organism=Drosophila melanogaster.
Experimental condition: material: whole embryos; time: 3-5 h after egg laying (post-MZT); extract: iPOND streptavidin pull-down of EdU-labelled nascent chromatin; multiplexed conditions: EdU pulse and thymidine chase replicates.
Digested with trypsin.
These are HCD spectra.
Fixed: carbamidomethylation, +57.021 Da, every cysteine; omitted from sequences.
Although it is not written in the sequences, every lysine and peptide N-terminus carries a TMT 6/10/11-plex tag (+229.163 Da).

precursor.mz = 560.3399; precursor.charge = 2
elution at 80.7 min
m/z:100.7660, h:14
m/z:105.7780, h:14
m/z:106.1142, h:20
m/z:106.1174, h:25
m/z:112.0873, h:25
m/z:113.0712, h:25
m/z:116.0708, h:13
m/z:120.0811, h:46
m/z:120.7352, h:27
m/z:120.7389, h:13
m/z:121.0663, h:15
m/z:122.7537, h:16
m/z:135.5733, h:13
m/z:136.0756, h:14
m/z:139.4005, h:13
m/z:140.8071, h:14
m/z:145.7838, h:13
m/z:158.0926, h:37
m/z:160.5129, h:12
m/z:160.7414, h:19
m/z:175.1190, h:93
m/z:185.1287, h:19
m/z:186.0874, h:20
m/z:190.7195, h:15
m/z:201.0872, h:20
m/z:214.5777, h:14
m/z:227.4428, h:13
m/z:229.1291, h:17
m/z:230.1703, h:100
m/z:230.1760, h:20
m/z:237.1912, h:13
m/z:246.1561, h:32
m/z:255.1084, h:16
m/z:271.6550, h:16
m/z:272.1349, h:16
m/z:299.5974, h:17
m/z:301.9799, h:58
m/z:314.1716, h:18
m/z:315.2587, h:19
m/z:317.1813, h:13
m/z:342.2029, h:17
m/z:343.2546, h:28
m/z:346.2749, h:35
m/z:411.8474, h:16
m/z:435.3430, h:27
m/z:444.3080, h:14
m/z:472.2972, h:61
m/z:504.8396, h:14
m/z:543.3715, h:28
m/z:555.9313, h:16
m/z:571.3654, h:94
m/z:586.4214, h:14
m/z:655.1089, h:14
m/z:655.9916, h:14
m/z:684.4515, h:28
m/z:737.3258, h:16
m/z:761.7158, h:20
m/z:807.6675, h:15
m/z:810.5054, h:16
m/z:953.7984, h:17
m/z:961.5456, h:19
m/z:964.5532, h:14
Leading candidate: IEVIFNR
Match confidence: probable, 85%
Calculated monoisotopic mass: 1118.6651 Da | Precursor error: +0.1 ppm | Matched intensity: 40% | Backbone bonds with an ion: 5 of 6 | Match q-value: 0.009 | Taxon: Drosophila melanogaster | Order taken from the database: F5-N6
Annotated peaks:
m/z:100.7660, h:14, id:n/a
m/z:105.7780, h:14, id:n/a
m/z:106.1142, h:20, id:n/a
m/z:106.1174, h:25, id:n/a
m/z:112.0873, h:25, id:immonium R-NH3
m/z:113.0712, h:25, id:n/a
m/z:116.0708, h:13, id:n/a
m/z:120.0811, h:46, id:immonium F
m/z:120.7352, h:27, id:n/a
m/z:120.7389, h:13, id:n/a
m/z:121.0663, h:15, id:n/a
m/z:122.7537, h:16, id:n/a
m/z:135.5733, h:13, id:n/a
m/z:136.0756, h:14, id:n/a
m/z:139.4005, h:13, id:n/a
m/z:140.8071, h:14, id:n/a
m/z:145.7838, h:13, id:n/a
m/z:158.0926, h:37, id:y1-NH3
m/z:160.5129, h:12, id:n/a
m/z:160.7414, h:19, id:n/a
m/z:175.1190, h:93, id:y1
m/z:185.1287, h:19, id:n/a
m/z:186.0874, h:20, id:n/a
m/z:190.7195, h:15, id:n/a
m/z:201.0872, h:20, id:n/a
m/z:214.5777, h:14, id:n/a
m/z:227.4428, h:13, id:n/a
m/z:229.1291, h:17, id:n/a
m/z:230.1703, h:100, id:whole tag
m/z:230.1760, h:20, id:n/a
m/z:237.1912, h:13, id:n/a
m/z:246.1561, h:32, id:n/a
m/z:255.1084, h:16, id:n/a
m/z:271.6550, h:16, id:n/a
m/z:272.1349, h:16, id:y2-NH3
m/z:299.5974, h:17, id:n/a
m/z:301.9799, h:58, id:n/a
m/z:314.1716, h:18, id:n/a
m/z:315.2587, h:19, id:a1
m/z:317.1813, h:13, id:n/a
m/z:342.2029, h:17, id:int EVI
m/z:343.2546, h:28, id:b1
m/z:346.2749, h:35, id:n/a
m/z:411.8474, h:16, id:n/a
m/z:435.3430, h:27, id:n/a
m/z:444.3080, h:14, id:n/a
m/z:472.2972, h:61, id:b2
m/z:504.8396, h:14, id:n/a
m/z:543.3715, h:28, id:a3
m/z:555.9313, h:16, id:n/a
m/z:571.3654, h:94, id:b3
m/z:586.4214, h:14, id:n/a
m/z:655.1089, h:14, id:n/a
m/z:655.9916, h:14, id:n/a
m/z:684.4515, h:28, id:b4
m/z:737.3258, h:16, id:n/a
m/z:761.7158, h:20, id:n/a
m/z:807.6675, h:15, id:n/a
m/z:810.5054, h:16, id:n/a
m/z:953.7984, h:17, id:n/a
m/z:961.5456, h:19, id:n/a
m/z:964.5532, h:14, id:n/a